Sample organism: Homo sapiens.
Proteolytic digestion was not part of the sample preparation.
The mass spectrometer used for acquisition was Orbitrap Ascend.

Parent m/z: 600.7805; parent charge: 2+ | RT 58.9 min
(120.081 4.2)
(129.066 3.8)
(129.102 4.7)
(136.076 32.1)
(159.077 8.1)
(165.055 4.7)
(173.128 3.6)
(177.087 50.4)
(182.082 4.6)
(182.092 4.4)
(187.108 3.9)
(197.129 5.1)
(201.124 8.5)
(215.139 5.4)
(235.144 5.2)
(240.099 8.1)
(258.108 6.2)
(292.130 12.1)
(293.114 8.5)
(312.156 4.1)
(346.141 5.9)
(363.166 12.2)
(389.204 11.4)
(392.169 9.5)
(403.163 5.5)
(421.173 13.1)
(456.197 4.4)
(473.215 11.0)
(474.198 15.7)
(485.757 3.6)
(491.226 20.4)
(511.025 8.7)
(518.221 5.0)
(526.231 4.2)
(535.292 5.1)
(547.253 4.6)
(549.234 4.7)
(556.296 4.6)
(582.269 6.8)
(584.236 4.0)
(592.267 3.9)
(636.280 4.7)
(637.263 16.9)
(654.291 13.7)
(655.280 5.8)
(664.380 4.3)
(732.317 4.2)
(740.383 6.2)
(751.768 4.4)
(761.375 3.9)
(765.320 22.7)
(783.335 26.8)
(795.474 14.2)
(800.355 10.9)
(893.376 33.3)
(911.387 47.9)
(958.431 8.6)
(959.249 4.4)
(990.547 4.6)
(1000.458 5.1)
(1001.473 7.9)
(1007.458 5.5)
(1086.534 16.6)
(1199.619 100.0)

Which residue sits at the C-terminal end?
Alanine (A)

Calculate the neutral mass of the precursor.
(m/z − 1.00728) × 2 = 1199.546 Da.

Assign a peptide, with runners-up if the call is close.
{"QAYQYEQISA": "99%"}

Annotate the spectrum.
{"177.087": "y_2", "1001.473": "y_8", "363.166": "b_3", "491.226": "b_4", "654.291": "b_5", "783.335": "b_6", "911.387": "b_7", "159.077": "y_2-H2O", "182.092": "b_2-H2O", "346.141": "b_3-NH3", "473.215": "b_4-H2O", "474.198": "b_4-NH3", "636.280": "b_5-H2O", "637.263": "b_5-NH3", "765.320": "b_6-H2O", "893.376": "b_7-H2O", "1007.458": "b_8-NH3", "592.267": "prec-NH3(2+)", "173.128": "IS-CO internal", "201.124": "IS internal", "240.099": "EQ-H2O internal", "258.108": "EQ internal", "292.130": "YQ internal", "293.114": "YE internal", "403.163": "QYE-H2O internal", "421.173": "QYE internal", "526.231": "AYQY internal", "549.234": "QYEQ internal", "584.236": "YQYE internal", "136.076": "Imm-Y"}

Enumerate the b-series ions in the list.
b3, b4, b5, b6 and b7.